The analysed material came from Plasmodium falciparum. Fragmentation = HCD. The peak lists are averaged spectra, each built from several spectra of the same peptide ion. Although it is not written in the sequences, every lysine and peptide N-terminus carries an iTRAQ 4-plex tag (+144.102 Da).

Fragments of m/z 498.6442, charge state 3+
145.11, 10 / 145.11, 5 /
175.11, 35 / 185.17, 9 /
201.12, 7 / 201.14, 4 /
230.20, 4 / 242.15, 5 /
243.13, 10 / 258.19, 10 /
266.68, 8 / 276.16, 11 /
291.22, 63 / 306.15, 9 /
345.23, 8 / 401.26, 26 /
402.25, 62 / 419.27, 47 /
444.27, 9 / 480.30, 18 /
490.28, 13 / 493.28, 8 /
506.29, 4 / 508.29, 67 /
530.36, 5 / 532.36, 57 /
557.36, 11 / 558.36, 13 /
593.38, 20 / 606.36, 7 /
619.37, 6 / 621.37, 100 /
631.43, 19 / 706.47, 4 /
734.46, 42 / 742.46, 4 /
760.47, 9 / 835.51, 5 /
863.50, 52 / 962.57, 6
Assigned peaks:
  145.11 cleaved tag
  230.20 a1+
  242.15 int. LQ
  243.13 int. LE
  258.19 b1+
  266.68 y3++
  291.22 y1+
  345.23 b2+
  401.26 y2-H2O+
  402.25 y2-NH3+
  419.27 y2+
  480.30 a3+
  490.28 b3-H2O+
  508.29 b3+
  532.36 y3+
  593.38 a4+
  621.37 b4+
  631.43 y4+
  706.47 a5+
  734.46 b5+
  742.46 y5-H2O+
  760.47 y5+
  835.51 a6+
  863.50 b6+
  962.57 b7+
Likeliest peptide: LSYLLEVLQK [confident, 99%]
Modified residues: only the fixed ones
Formula: C65[13C]6H120N14[15N]2O18
Calculated monoisotopic mass: 1492.9109 Da
Residues the ladder does not order: none